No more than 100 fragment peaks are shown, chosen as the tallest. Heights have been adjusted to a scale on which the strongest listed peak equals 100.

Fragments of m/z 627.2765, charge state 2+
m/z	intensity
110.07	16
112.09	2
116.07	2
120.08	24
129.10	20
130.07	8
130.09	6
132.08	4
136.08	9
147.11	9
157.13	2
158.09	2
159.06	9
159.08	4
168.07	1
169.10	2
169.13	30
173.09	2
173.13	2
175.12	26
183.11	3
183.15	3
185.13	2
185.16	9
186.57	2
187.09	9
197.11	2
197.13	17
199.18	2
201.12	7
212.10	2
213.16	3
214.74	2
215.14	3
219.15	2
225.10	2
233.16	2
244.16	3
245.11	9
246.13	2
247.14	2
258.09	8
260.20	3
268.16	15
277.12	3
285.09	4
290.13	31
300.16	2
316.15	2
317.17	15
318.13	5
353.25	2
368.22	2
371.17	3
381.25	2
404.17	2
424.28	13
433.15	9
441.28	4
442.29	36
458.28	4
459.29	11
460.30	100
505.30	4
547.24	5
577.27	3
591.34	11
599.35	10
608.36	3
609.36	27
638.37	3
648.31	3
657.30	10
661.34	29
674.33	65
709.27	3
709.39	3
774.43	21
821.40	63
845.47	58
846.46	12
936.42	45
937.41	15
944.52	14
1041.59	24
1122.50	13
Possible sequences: {"MWDFPC(+57.02)IER": "99%"}
Theoretical neutral mass: 1252.5369 Da
Precursor mass error: +1.2 ppm
Explained intensity: 30%
Backbone bonds with an ion: 6 of 8
Fragment annotation: imm. R-NH3 = 112.09 | imm. F = 120.08 | y1-NH3+ = 158.09 | y1+ = 175.12 | a2+ = 290.13 | b2+ = 318.13 | internal PC(+57.02)I = 371.17 | b3+ = 433.15 | y4+ = 577.27 | y5-NH3+ = 657.30 | y5+ = 674.33 | y6+ = 821.40 | y7+ = 936.42 | y8+ = 1122.50

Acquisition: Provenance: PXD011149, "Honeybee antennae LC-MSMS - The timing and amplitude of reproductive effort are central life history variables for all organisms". The sample was taken from Apis mellifera. The sample was digested using trypsin. MS instrument: Q Exactive.